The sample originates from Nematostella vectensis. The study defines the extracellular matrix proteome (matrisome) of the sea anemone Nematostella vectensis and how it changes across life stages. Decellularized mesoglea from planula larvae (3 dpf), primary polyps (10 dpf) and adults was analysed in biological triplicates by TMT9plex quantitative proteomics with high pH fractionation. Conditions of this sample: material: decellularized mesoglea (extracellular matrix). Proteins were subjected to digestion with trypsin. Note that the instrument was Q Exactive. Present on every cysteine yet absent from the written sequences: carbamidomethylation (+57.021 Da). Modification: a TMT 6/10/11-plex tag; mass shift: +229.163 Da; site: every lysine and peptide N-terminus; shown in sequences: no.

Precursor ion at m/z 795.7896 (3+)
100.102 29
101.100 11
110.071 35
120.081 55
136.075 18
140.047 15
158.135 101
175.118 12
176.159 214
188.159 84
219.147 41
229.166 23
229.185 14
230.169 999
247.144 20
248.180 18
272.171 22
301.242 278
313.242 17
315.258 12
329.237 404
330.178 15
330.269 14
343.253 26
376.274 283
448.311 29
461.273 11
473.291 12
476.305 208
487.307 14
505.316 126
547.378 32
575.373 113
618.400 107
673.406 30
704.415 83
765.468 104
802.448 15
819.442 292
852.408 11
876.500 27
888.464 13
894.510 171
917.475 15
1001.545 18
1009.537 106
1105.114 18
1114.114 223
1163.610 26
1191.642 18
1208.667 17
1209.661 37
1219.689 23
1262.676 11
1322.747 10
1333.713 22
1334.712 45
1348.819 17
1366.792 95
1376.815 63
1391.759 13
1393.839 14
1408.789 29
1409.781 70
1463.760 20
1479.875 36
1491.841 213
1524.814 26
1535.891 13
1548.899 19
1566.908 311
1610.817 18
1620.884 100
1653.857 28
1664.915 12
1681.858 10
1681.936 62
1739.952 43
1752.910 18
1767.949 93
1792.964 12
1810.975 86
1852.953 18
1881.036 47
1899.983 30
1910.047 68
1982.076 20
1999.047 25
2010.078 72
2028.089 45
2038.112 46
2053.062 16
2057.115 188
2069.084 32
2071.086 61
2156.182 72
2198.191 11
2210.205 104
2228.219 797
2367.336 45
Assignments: 230.17 tag ion; 329.24 b1; 1566.91 y9; 819.44 b5; 376.27 y1; 301.24 a1; 1491.84 b9; 476.31 b2; 2057.12 y13; 894.51 y5; 505.32 y2; 575.37 b3; 618.40 y3; 1009.54 y6; 765.47 y4; 1620.88 b10; 1366.79 y7; 1767.95 b11; 1810.98 y11; 704.42 b4; 2010.08 b13; 1910.05 y12; 1376.82 b8; 1681.94 y10; 120.08 immonium F; 1881.04 b12; 1739.95 a11; 219.15 internal-FV-28; 1479.88 y8; 547.38 a3; 673.41 internal-DSIK; 448.31 a2; 876.50 y5-18; 1982.08 a13; 247.14 internal-FV; 1548.90 y9-18; 1001.55 b7-18; 1348.82 a8; 487.31 y2-18; 888.46 b6-18; 1792.96 y11-18; 1664.92 y10-17; 473.29 internal-KD
Possible peptides:
- VFVEDSIKDEFLEK (very strong, 99%)
Modified residues: only the fixed ones
Molecular formula: C102[13C]12H180N19[15N]3O32
Monoisotopic mass: 2384.3448 Da
Cleavages seen: 13 of 13
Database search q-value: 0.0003
Source protein: Aldehyde dehydrogenase domain-containing protein (NEMVEDRAFT_v1g192075, A7SPJ4)
Location: 266-279
Order not shown by the fragments: none